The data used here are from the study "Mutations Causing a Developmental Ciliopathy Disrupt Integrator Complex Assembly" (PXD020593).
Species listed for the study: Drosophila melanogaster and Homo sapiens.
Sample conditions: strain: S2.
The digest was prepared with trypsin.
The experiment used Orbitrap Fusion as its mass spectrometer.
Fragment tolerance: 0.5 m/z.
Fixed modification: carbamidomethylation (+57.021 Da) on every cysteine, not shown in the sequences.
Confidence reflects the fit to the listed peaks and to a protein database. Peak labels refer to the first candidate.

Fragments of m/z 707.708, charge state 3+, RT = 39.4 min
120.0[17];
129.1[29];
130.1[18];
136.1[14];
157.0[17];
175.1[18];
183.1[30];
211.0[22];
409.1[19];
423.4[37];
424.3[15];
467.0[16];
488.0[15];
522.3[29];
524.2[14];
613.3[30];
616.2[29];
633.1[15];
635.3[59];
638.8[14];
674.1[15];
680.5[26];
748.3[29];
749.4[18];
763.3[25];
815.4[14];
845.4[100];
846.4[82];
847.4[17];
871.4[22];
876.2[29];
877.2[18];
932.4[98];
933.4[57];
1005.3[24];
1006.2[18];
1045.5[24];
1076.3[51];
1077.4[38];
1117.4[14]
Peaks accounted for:
175.1  y1 +R
409.1  y3 +SF
522.3  y4 +L
635.3  y5 +L
748.3  y6 +I
845.4  y7 +P
423.4  y7^2
932.4  y8 +S
1045.5  y9 +I
488.0  b4
763.3  b6 +DC
876.2  b7 +L
1005.3  b8 +E
1076.3  b9 +A
638.8  b11^2 +IS
157.0  y1-18
120.0  imm(F)
749.4  y6+i
877.2  b7+i
933.4  y8+i
1006.2  b8+i
1077.4  b9+i
Best hit: KDIMDCLEAISPILLSFR, 99%
Modified residues: only the fixed ones
Explained intensity: 64%
Cleavages seen: 12 of 17
Protein match: TBP-related factor (Trf, Q27896)
Residues: 205-222
Order taken from the database: K1-M4, D5-C6, S16-F17